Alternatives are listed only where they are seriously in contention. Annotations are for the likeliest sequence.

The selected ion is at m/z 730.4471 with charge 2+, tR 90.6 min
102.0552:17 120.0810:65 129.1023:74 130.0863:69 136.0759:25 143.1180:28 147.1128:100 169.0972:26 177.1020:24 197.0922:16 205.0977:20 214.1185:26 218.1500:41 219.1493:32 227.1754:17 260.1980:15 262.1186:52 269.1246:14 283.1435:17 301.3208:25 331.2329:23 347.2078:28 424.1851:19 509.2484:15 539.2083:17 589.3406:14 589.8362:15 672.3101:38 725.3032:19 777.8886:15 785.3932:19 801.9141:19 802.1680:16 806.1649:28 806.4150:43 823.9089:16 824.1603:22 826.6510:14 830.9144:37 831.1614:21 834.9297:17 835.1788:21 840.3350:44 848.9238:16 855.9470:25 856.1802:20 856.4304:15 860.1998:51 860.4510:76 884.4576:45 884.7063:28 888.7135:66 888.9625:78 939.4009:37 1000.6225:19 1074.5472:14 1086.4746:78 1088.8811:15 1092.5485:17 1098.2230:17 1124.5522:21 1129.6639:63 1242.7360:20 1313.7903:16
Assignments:
102.0552: imm E
129.1023: y1-H2O
130.0863: y1-NH3
136.0759: imm Y
147.1128: y1
218.1500: y2
227.1754: b2
331.2329: y3
1000.6225: b8
1129.6639: b9
1242.7360: b10
1313.7903: b11
Rank 1: ILVERYLIEIAK
Certainty: very likely
Modifications: none | Calculated monoisotopic mass: 1458.8810 Da | Precursor mass error: -0.9 ppm | Cleavages seen: 5 of 11 | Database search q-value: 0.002 | Protein: IST1 homolog (Ist1, Q9CX00) | Residues whose order the peaks leave open: V3-I8

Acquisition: Biological source: Mus musculus. Experimental condition: strain: C57BL/10J; extract: SDS lysate, MED FASP LysC and trypsin digest. The proteins were cleaved with trypsin. These are HCD spectra acquired on Q Exactive HF.